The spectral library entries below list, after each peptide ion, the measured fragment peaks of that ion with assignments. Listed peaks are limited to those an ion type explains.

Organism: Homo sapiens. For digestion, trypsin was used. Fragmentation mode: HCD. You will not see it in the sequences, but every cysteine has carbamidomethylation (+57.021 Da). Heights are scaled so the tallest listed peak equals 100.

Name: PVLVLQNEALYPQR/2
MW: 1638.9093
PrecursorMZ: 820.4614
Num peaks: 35
169.133 51 a2+
175.119 10 y1+
185.164 8 internal VL-CO
197.128 82 b2+
213.160 10 internal VL
242.150 6 internal LQ
310.212 100 b3+
315.129 2 internal NEA
326.243 3 internal LVL
381.286 25 a4+
383.202 8 y3-NH3+
400.229 92 y3+
409.280 57 b4+
494.369 8 a5+
522.364 18 b5+
563.293 46 y4+
650.421 8 b6+
676.378 17 y5+
747.413 33 y6+
764.468 2 b7+
811.949 5 precursor-NH3++
876.459 22 y7+
893.509 3 b8+
947.517 4 b9-NH3+
964.547 6 b9+
973.464 3 y8-NH3+
990.499 52 y8+
1077.636 7 b10+
1100.544 8 y9-H2O+
1118.558 63 y9+
1231.642 89 y10+
1240.690 5 b11+
1313.689 4 y11-NH3+
1330.710 40 y11+
1443.796 26 y12+
Estimated confidence: 0.99

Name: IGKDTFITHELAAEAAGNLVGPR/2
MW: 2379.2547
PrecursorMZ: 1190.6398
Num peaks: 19
186.123 11 internal GK
272.172 12 y2+
329.192 20 y3+
414.233 10 b4+
662.353 43 b6+
775.444 34 b7+
783.449 14 y8+
854.496 29 y9+
858.483 20 b8-H2O+
876.497 20 b8+
1125.602 46 y12+
1142.605 35 b10+
1182.125 72 precursor-NH3++
1238.679 63 y13+
1255.688 33 b11+
1367.712 41 y14+
1504.795 78 y15+
1526.808 21 b14+
1605.833 100 y16+
Estimated confidence: 0.99

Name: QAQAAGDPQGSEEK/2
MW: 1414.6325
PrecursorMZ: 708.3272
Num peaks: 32
101.071 19 a1+
129.103 18 y1-H2O+
130.086 3 y1-NH3+
147.112 16 y1+
172.107 11 a2+
182.092 13 b2-H2O+
183.077 5 b2-NH3+
200.104 20 b2+
226.118 3 internal PQ
271.139 5 internal AQA
276.158 3 y2+
283.140 5 internal PQG
310.150 10 b3-H2O+
311.134 59 b3-NH3+
328.160 11 b3+
381.185 3 b4-H2O+
382.171 28 b4-NH3+
399.198 3 b4+
453.208 4 b5-NH3+
492.231 3 y4+
549.249 18 y5+
599.763 6 y12-H2O++
624.268 12 b7-H2O+
660.286 3 y6-NH3+
699.320 24 precursor-H2O++
699.820 25 precursor-NH3++
774.363 100 y7+
946.410 26 y9+
1017.444 28 y10+
1088.470 17 y11+
1199.523 5 y12-NH3+
1216.532 6 y12+
Estimated confidence: 0.99

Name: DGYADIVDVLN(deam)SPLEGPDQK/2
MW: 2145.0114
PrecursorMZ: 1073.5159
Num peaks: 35
129.102 9 y1-H2O+
136.075 71 imm(Y)
201.123 9 internal DI-CO
229.118 10 internal DI
258.143 13 y2-NH3+
275.170 19 y2+
300.154 9 internal ADI
328.185 12 internal DIV
336.118 62 b3+
350.134 12 internal YAD
398.165 9 internal GPDQ
407.154 30 b4+
443.216 12 internal DIVD
487.249 23 y4+
504.171 36 b5-H2O+
522.181 74 b5+
544.272 100 y5+
607.272 23 a6+
609.285 21 internal PLEGPD
617.257 14 b6-H2O+
635.264 51 b6+
655.309 12 y6-H2O+
673.313 37 y6+
706.341 8 a7+
734.337 23 b7+
849.363 24 b8+
883.451 88 y8+
948.423 15 b9+
970.482 71 y9+
1043.502 10 b10-H2O+
1085.511 82 y10+
1198.594 73 y11+
1297.672 17 y12+
1412.690 33 y13+
1511.764 21 y14+
Estimated confidence: 0.99